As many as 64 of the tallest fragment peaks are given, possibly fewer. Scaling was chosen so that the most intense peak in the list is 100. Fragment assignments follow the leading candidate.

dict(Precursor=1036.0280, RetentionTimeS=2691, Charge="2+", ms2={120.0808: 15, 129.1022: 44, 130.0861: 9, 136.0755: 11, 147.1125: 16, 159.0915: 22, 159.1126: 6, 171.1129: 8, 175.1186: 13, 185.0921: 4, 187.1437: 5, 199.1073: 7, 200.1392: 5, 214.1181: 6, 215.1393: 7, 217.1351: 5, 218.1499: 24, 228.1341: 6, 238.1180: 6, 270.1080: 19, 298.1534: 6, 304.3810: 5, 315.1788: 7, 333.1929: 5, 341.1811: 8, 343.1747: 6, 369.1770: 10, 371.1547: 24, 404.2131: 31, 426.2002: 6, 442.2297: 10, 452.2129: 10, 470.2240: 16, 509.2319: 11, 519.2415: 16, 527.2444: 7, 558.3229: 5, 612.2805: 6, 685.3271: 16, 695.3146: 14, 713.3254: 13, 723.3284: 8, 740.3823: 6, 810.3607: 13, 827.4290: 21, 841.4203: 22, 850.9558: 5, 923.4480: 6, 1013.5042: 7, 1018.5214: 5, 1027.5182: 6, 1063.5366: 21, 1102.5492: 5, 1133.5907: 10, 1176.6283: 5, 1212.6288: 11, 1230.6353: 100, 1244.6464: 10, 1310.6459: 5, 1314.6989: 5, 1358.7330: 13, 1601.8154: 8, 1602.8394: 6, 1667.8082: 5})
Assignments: 120.0808 [Imm-F], 129.1022 [y1-H2O], 130.0861 [y1-NH3], 147.1125 [y1], 159.0915 [Imm-W], 171.1129 [a2], 199.1073 [b2], 200.1392 [y2-H2O], 218.1499 [y2], 228.1341 [a3], 238.1180 [b3-H2O], 270.1080 [PGD internal], 315.1788 [WK internal], 343.1747 [VGW internal], 369.1770 [PGDV internal], 371.1547 [b4], 404.2131 [y4], 426.2002 [PGDVG internal], 442.2297 [a5], 452.2129 [b5-H2O], 470.2240 [b5], 509.2319 [b6-H2O], 519.2415 [y5], 527.2444 [b6], 612.2805 [PGDVGW internal], 685.3271 [a7], 695.3146 [b7-H2O], 713.3254 [b7], 723.3284 [y7], 810.3607 [y8], 841.4203 [b8], 850.9558 [y16²⁺], 923.4480 [y9], 1018.5214 [y10-H2O], 1027.5182 [precursor-NH3²⁺], 1133.5907 [y11], 1212.6288 [y12-H2O], 1230.6353 [y12], 1358.7330 [y13], 1601.8154 [y15]
Proposed peptide: TPGDVGWKPPLLSGFDGEAK - confident
Chemical formula: C95H143N23O29
Calculated monoisotopic mass: 2070.0422 Da
Intensity explained: 77%
Cleavages seen: 14 of 19
Observed mass: 2070.041 Da
Order not fixed by the main ion series: T1-P2, G3-D4, P10-L11, G14-F15, G17-E18

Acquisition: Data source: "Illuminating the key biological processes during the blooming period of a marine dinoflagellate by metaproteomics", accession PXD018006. Sample origin: Prorocentrum donghaiense. Sample details: material: cells (field phytoplankton); setting: coastal sea, dinoflagellate bloom area; extract: tryptic peptides, high-pH reversed-phase fraction. The protein sample was treated with trypsin for digestion. The instrument was Q Exactive HF, and the fragmentation method was HCD.